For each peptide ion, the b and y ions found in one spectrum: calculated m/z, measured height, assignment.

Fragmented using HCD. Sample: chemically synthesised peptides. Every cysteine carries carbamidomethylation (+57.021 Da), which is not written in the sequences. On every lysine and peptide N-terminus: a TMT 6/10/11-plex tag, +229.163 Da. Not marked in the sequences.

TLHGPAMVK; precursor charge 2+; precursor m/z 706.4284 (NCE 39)
<peaks>
    331.218 ... 93 b1
    368.221 ... 1 b5++
    376.276 ... 70 y1
    403.740 ... 9 b6++
    416.252 ... 1 y6++
    444.302 ... 87 b2
    475.344 ... 33 y2
    484.781 ... 15 y7++
    541.323 ... 3 y8++
    581.361 ... 57 b3
    606.385 ... 22 y3
    638.382 ... 30 b4
    677.422 ... 8 y4
    735.435 ... 2 b5
    774.474 ... 58 y5
    806.472 ... 11 b6
    831.496 ... 100 y6
    937.513 ... 15 b7
    968.555 ... 30 y7
    1036.581 ... 7 b8
    1081.639 ... 8 y8
</peaks>

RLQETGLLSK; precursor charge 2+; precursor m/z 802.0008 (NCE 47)
<peaks>
    376.276 ... 71 y1
    386.271 ... 100 b1
    429.256 ... 3 b5++
    457.766 ... 10 b6++
    463.308 ... 67 y2
    499.355 ... 28 b2
    514.309 ... 5 b7++
    576.392 ... 30 y3
    627.414 ... 15 b3
    689.476 ... 7 y4
    746.497 ... 13 y5
    756.457 ... 26 b4
    847.545 ... 15 y6
    857.504 ... 4 b5
    914.526 ... 13 b6
    976.588 ... 4 y7
    1027.610 ... 11 b7
    1104.646 ... 4 y8
    1140.694 ... 7 b8
    1227.726 ... 9 b9
</peaks>

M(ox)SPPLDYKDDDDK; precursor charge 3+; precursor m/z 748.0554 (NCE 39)
<peaks>
    376.276 ... 100 y1
    377.206 ... 20 b1
    464.238 ... 11 b2
    491.303 ... 54 y2
    597.324 ... 12 y6++
    606.330 ... 38 y3
    678.856 ... 96 y7++
    721.357 ... 34 y4
    736.369 ... 5 y8++
    792.911 ... 5 y9++
    836.383 ... 19 y5
    841.438 ... 29 y10++
    886.454 ... 7 b6
    889.964 ... 71 y11++
    933.480 ... 22 y12++
</peaks>

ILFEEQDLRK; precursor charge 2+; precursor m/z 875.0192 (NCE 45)
<peaks>
    343.254 ... 100 b1
    376.276 ... 70 y1
    444.777 ... 2 y5++
    456.338 ... 50 b2
    532.377 ... 10 y2
    603.407 ... 23 b3
    645.461 ... 82 y3
    732.449 ... 21 b4
    760.488 ... 3 y4
    861.492 ... 12 b5
    888.546 ... 6 y5
    989.551 ... 5 b6
    1017.589 ... 8 y6
    1104.578 ... 18 b7
    1146.632 ... 4 y7
    1217.661 ... 4 b8
    1293.700 ... 7 y8
    1406.784 ... 8 y9
</peaks>

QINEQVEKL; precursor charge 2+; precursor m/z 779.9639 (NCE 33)
<peaks>
    358.229 ... 100 b1
    471.313 ... 44 b2
    489.360 ... 46 y2
    585.356 ... 20 b3
    618.402 ... 32 y3
    714.398 ... 96 b4
    717.471 ... 21 y4
    842.457 ... 29 b5
    845.529 ... 21 y5
    941.525 ... 19 b6
    974.572 ... 14 y6
    1070.568 ... 24 b7
    1088.615 ... 36 y7
    1201.699 ... 28 y8
</peaks>

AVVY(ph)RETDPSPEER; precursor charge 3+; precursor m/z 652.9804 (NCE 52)
<peaks>
    175.119 ... 100 y1
    301.207 ... 68 b1
    304.162 ... 61 y2
    400.276 ... 74 b2
    415.188 ... 3 y7++
    449.741 ... 4 b5++
    499.344 ... 45 b3
    530.257 ... 20 y4
    617.289 ... 5 y5
    622.300 ... 11 b8++
    714.342 ... 49 y6
    742.374 ... 7 b4
</peaks>

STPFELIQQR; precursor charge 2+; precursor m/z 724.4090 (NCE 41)
<peaks>
    175.119 ... 53 y1
    303.178 ... 13 y2
    317.202 ... 58 b1
    418.250 ... 51 b2
    431.236 ... 11 y3
    515.303 ... 1 b3
    544.320 ... 9 y4
    657.404 ... 30 y5
    662.371 ... 28 b4
    786.447 ... 9 y6
    791.414 ... 100 b5
    904.498 ... 34 b6
    933.515 ... 8 y7
    1017.582 ... 7 b7
    1030.568 ... 36 y8
    1131.616 ... 6 y9
    1145.640 ... 2 b8
</peaks>